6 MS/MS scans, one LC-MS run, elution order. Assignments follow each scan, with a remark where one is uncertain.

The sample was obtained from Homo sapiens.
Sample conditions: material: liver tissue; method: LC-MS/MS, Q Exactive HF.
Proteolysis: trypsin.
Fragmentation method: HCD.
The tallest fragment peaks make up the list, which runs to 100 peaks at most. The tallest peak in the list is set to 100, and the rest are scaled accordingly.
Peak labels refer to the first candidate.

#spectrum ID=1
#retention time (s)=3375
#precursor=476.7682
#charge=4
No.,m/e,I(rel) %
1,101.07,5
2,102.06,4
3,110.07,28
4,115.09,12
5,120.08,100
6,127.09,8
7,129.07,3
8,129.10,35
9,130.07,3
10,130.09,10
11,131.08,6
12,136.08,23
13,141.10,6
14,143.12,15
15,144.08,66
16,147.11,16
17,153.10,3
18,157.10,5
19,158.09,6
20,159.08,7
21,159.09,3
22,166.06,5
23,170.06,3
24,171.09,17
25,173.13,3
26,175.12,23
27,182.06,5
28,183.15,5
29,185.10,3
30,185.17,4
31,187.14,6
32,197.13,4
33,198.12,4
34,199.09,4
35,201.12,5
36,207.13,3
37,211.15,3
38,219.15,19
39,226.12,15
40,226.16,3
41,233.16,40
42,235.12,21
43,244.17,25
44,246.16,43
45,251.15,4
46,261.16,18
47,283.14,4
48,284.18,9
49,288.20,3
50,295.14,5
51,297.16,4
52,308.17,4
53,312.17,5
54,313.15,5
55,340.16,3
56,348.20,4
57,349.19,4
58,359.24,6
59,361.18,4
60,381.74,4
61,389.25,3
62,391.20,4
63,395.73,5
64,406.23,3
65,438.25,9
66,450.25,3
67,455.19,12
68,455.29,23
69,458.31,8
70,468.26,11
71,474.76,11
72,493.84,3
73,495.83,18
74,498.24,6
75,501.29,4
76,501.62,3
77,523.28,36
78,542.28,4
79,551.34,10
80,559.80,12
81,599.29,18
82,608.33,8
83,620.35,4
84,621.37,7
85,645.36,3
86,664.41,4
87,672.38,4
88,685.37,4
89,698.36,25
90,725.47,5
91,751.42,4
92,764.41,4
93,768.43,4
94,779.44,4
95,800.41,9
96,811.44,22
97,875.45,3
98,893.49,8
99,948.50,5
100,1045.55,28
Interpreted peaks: y1 (175.12) | y2 (246.16) | y3 (361.18) | y4 (498.24) | y5 (599.29) | y6 (698.36) | y7 (811.44) | y7++ (406.23) | y8 (948.50) | y8++ (474.76) | y9 (1045.55) | y9++ (523.28) | y9+++ (349.19) | y11++ (608.33) | y12++ (672.38) | y14++ (751.42) | b1 (157.10) | y1-NH3 (158.09) | a1 (129.10) | internal-IPH (348.20) | internal-PHLVTH (685.37) | imm(H) (110.07) | imm(F) (120.08)
Assignment: (carb)-IFVGTKGIPHLVTHDAR (near certain, 99%)
Mods: carbamylation on the N-terminus
Explained intensity: 39%

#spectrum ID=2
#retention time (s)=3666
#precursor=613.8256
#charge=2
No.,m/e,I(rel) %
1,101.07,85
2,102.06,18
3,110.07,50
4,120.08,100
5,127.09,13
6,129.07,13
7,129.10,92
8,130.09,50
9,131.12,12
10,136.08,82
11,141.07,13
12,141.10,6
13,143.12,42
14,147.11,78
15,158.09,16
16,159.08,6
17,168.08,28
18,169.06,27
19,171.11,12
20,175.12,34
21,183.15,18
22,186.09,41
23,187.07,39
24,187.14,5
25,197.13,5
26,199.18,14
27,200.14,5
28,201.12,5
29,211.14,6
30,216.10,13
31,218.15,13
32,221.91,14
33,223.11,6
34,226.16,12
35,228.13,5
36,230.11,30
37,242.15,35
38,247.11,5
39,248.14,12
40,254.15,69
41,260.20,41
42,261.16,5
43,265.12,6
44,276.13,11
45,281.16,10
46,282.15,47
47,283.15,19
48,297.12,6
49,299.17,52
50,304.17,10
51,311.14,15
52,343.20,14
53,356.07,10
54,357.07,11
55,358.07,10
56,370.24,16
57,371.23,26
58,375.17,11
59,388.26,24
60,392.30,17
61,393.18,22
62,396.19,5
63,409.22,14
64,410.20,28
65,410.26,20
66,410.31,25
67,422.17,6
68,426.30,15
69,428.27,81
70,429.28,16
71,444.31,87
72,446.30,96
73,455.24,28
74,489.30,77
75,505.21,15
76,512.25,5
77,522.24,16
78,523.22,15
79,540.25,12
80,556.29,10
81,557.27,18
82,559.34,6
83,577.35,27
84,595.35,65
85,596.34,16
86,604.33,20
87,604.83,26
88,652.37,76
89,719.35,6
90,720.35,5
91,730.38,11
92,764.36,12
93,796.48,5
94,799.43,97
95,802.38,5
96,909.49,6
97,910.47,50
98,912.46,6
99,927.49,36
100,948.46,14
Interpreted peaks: y1 (147.11) | y2 (260.20) | y3 (388.26) | y4 (489.30) | y5 (652.37) | y6 (799.43) | y7 (927.49) | b2 (186.09) | b3 (299.17) | y1-H2O (129.10) | y1-NH3 (130.09) | y3-H2O (370.24) | y3-NH3 (371.23) | y7-H2O (909.49) | y7-NH3 (910.47) | y7-H2O++ (455.24) | b2-H2O (168.08) | b2-NH3 (169.06) | b3-H2O (281.16) | b3-NH3 (282.15) | b4-H2O (409.22) | b4-NH3 (410.20) | b5-H2O (556.29) | b5-NH3 (557.27) | b6-H2O (719.35) | b8-H2O (948.46) | a1 (101.07) | a2 (158.09) | precursor-H2O++ (604.33) | internal-GI-CO (143.12) | internal-GI (171.11) | internal-TQ (230.11) | internal-IQ (242.15) | internal-YT-H2O (247.11) | internal-QF-CO (248.14) | internal-YT (265.12) | internal-QF (276.13) | internal-FY (311.14) | internal-TQL (343.20) | internal-YTQ-H2O (375.17) | internal-YTQ (393.18) | internal-QFYT (540.25) | imm(F) (120.08) | imm(Y) (136.08) | precursor-H2O++ M+1 (604.83)
Assignment: QGIQFYTQLK isolated at M+1 (very likely, 90%)
Mods: none
Explained intensity: 60%

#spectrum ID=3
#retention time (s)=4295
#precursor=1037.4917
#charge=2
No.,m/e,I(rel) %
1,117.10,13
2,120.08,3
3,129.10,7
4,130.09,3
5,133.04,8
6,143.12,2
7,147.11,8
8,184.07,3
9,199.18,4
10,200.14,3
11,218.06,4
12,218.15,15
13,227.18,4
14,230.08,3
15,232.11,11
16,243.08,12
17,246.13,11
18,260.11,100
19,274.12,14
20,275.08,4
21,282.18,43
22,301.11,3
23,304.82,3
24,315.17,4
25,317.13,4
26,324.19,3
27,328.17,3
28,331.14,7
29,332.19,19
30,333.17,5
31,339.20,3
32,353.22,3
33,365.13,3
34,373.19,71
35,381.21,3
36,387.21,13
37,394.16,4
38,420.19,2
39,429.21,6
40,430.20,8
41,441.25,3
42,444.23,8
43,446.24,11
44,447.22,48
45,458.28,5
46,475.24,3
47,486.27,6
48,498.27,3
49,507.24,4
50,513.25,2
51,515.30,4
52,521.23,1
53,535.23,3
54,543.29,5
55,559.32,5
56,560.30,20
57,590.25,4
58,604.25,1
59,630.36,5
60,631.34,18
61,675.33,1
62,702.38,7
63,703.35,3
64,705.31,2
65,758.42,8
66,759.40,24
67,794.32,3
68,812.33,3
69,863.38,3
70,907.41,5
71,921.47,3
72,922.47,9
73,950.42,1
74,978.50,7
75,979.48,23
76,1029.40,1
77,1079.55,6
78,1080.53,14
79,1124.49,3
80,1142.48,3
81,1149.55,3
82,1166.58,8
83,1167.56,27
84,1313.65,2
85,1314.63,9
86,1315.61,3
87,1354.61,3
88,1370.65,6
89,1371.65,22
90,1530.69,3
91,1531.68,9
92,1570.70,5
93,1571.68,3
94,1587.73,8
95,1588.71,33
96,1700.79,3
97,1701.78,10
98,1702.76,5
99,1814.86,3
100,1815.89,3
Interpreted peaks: y1 (147.11) | y2 (218.15) | y3 (332.19) | y4 (447.22) | y5 (560.30) | y6 (631.34) | y7 (702.38) | y8 (759.40) | y9 (922.47) | y10 (979.48) | y11 (1080.53) | y12 (1167.56) | y13 (1314.63) | y14 (1371.65) | y15 (1531.68) | y16 (1588.71) | y17 (1701.78) | y18 (1814.86) | b2 (260.11) | b3 (373.19) | b4 (486.27) | b5 (543.29) | b8 (907.41) | y1-H2O (129.10) | y1-NH3 (130.09) | y2-H2O (200.14) | y3-NH3 (315.17) | y4-H2O (429.21) | y12-H2O (1149.55) | y16-H2O (1570.70) | y16-NH3 (1571.68) | a2 (232.11) | a5 (515.30) | internal-LL-CO (199.18) | internal-GC(cam) (218.06) | internal-LL (227.18) | internal-N(deam)N (230.08) | internal-C(cam)L-CO (246.13) | internal-C(cam)L (274.12) | internal-GC(cam)G (275.08) | internal-N(deam)NA (301.11) | internal-LGC(cam) (331.14) | internal-C(cam)GF (365.13) | internal-C(cam)LL (387.21) | internal-C(cam)LLG (444.23) | imm(F) (120.08) | imm(C(cam)) (133.04)
Assignment: VC(cam)LLGC(cam)GFSTGYGAAIN(deam)NAK (toss-up, 55%); else VC(cam)LLGC(cam)GFSTGYGAAINN(deam)AK (toss-up, 40%)

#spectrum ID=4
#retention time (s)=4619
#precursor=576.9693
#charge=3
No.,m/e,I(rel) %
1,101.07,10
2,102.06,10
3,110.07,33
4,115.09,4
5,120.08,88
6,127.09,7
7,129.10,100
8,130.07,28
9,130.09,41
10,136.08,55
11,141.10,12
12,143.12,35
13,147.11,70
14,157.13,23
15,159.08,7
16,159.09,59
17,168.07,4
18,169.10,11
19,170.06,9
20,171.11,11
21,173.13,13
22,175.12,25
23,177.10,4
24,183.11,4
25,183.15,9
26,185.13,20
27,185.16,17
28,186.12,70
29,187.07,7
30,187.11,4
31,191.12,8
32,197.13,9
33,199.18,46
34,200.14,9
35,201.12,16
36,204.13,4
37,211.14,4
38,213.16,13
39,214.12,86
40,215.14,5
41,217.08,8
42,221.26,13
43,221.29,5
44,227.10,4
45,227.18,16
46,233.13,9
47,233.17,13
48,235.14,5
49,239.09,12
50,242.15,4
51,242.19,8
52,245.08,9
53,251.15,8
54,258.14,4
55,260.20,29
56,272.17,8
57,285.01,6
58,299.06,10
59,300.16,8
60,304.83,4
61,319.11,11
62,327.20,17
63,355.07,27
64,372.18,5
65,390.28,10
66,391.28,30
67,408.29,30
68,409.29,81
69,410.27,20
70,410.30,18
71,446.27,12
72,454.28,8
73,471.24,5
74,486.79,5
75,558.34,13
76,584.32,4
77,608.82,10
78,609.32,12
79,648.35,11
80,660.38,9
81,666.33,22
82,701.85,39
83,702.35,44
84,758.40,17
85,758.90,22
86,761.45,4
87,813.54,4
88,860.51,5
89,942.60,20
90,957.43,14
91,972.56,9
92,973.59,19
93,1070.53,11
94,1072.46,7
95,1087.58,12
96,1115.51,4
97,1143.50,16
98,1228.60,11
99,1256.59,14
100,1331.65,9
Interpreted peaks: y1 (147.11) | y2 (260.20) | y3 (446.27) | y8 (972.56) | y8++ (486.79) | y9 (1087.58) | y10++ (608.82) | y11 (1331.65) | y11++ (666.33) | y12++ (701.85) | y13++ (758.40) | b2 (214.12) | b3 (327.20) | y1-H2O (129.10) | y1-NH3 (130.09) | y2-H2O (242.19) | a2 (186.12) | internal-LAD (300.16) | imm(E) (102.06) | imm(W) (159.09) | y10++ M+1 (609.32) | y12++ M+1 (702.35) | y13++ M+1 (758.90)
Assignment: (carb)-GILADEDSSRPVWLK (near certain, 99%)
Mods: carbamylation on the N-terminus
Explained intensity: 39%

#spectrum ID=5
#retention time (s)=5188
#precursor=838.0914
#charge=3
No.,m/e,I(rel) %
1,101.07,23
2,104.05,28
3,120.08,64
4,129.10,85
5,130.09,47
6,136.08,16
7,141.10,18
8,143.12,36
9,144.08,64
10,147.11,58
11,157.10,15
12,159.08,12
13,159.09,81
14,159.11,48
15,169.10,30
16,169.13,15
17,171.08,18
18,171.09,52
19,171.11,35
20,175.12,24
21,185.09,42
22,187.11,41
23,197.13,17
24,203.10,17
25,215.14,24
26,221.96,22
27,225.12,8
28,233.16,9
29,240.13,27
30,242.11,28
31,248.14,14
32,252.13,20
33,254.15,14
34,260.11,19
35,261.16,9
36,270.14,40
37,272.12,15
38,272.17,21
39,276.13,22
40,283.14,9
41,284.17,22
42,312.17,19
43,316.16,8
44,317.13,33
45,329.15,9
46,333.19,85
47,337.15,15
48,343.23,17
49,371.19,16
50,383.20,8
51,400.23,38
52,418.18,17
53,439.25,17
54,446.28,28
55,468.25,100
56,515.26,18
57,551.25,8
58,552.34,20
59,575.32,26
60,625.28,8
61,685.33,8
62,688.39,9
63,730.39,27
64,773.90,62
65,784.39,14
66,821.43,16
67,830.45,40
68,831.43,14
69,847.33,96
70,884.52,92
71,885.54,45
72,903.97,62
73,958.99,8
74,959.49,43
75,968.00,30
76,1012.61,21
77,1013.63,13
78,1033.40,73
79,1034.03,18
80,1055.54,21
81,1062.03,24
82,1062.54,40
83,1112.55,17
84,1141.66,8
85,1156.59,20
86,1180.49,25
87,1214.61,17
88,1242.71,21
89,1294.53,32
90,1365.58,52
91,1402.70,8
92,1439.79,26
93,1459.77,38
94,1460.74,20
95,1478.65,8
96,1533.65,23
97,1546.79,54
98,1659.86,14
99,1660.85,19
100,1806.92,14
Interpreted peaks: y1 (147.11) | y2 (333.19) | y3 (446.28) | y4 (575.32) | y5 (688.39) | y7 (884.52) | y8 (1012.61) | y9 (1141.66) | y10 (1242.71) | y12 (1459.77) | y12++ (730.39) | y13 (1546.79) | y13++ (773.90) | y14 (1659.86) | y14++ (830.45) | y15 (1806.92) | y15++ (903.97) | y16++ (968.00) | y18++ (1062.03) | y19++ (1112.55) | b2 (187.11) | y1-H2O (129.10) | y1-NH3 (130.09) | y2-NH3 (316.16) | y14-H2O++ (821.43) | y16-H2O++ (958.99) | y16-NH3++ (959.49) | b2-H2O (169.10) | b3-H2O (270.14) | b4-H2O (371.19) | a2 (159.11) | internal-TG (159.08) | internal-PV-CO (169.13) | internal-TT-H2O (185.09) | internal-PV (197.13) | internal-TT (203.10) | internal-FL-CO (233.16) | internal-QF-CO (248.14) | internal-MQ (260.11) | internal-FL (261.16) | internal-QF (276.13) | internal-GMQ (317.13) | internal-TGMQ (418.18) | internal-PVIE (439.25) | internal-PVIEL (552.34) | imm(Q) (101.07) | imm(M) (104.05) | imm(F) (120.08) | imm(W) (159.09) | y18++ M+1 (1062.54) | y14 M+1 (1660.85)
Assignment: VSTTGMQFLSGC(cam)TEKPVIELWK isolated at M+1 (very likely, 90%)
Mods: carbamidomethylation on C12
Explained intensity: 56%

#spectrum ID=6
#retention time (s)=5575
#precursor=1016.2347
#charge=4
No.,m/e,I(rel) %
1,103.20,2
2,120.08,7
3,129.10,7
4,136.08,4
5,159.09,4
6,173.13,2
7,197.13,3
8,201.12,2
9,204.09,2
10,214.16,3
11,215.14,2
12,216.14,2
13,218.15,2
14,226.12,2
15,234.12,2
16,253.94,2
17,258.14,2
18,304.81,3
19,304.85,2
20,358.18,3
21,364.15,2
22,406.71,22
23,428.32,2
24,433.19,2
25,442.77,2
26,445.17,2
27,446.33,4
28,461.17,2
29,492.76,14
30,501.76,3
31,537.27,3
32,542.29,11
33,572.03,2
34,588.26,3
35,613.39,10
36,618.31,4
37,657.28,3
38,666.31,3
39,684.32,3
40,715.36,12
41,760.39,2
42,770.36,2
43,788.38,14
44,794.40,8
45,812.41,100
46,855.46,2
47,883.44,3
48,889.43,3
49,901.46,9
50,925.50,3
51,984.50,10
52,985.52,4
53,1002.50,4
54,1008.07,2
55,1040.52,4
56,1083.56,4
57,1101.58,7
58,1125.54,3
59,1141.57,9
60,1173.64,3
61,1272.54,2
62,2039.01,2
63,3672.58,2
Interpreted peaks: y6 (618.31) | y7 (715.36) | y7++ (358.18) | y8 (812.41) | y8++ (406.71) | y9 (925.50) | y10 (1040.52) | y11 (1141.57) | b6 (588.26) | b8 (788.38) | b9 (901.46) | b10 (1002.50) | b10++ (501.76) | b11 (1101.58) | y1-H2O (129.10) | y2-H2O (258.14) | y8-H2O (794.40) | b7-H2O (657.28) | b8-H2O (770.36) | b9-H2O (883.44) | b10-H2O (984.50) | b10-H2O++ (492.76) | b11-H2O (1083.56) | b11-H2O++ (542.29) | internal-SI-CO (173.13) | internal-SI (201.12) | internal-SK (216.14) | internal-FTD (364.15) | imm(F) (120.08) | imm(Y) (136.08)
Assignment: AASKDDSIITVLTGNGDYYSSGNDLTNFTDIPPGGVEEK isolated at M+1 (likely, 70%); else AASKDDSIITVLTGN(deam)GDYYSSGNDLTNFTDIPPGGVEEK (long shot, 15%)